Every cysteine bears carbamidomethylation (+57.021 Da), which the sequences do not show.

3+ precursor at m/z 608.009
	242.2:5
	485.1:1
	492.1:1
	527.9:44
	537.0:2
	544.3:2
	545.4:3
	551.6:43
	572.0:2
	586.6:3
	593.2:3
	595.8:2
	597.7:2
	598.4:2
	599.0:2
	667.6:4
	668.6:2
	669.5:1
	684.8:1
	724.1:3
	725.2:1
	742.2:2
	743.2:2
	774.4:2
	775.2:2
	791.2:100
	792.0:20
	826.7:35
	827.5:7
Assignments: no ion series assigned
Best candidate: no confident match
Precursor neutral mass: 1821.005 Da

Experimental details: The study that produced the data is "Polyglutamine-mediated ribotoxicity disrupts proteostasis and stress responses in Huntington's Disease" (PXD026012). The study covers Homo sapiens and Mus musculus. Conditions of this sample: method: CID, ion trap MS/MS peak list (MaxQuant). Protease used: trypsin. Fragment masses are of low resolution, good to about 0.5 m/z.